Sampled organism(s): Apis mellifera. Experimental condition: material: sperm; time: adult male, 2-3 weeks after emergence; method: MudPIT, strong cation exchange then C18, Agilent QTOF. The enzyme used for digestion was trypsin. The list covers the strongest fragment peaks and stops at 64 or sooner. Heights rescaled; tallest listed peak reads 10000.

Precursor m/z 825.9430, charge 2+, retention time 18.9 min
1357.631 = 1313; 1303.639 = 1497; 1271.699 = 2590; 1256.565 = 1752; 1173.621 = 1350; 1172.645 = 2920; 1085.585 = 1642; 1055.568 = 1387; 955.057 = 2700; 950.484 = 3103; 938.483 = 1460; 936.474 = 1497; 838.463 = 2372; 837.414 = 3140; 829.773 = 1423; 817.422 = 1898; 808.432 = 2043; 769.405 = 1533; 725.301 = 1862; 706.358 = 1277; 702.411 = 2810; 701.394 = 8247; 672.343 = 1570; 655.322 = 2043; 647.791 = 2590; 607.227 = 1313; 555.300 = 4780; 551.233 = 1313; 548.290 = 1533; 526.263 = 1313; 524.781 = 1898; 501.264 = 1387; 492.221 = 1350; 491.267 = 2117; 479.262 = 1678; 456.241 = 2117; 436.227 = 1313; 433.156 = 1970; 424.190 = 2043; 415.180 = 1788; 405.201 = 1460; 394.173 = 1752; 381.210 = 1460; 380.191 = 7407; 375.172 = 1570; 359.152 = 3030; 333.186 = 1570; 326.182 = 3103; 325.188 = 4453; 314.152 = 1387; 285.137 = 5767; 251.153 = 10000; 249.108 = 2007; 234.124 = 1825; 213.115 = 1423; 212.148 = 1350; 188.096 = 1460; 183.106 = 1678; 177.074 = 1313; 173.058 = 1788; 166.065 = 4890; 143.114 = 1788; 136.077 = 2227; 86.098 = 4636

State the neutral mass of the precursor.
A neutral mass of 1649.871 Da follows from (m/z − 1.00728) × 2.

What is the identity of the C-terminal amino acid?
Lysine, i.e. K.

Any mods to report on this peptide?
No, nothing to report.

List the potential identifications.
IHEVSGDVIPINMVK (0.99)

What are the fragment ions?
y4 (491.267) | y6 (701.394) | y10 (1085.585) | y11 (1172.645) | y12 (1271.699) | y14++ (769.405) | b2 (251.153) | b3 (380.191) | b4 (479.262) | b8 (837.414) | b9 (950.484) | b5-H2O (548.290) | precursor-NH3++ (817.422) | int. PIN (325.188) | int. VSGD (359.152) | int. PINMV (555.300) | immonium L/I (86.098)

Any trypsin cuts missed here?
No.

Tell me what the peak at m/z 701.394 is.
You are looking at y6 at m/z 701.394, which corresponds to the last 6 residues (PINMVK), charge 1+.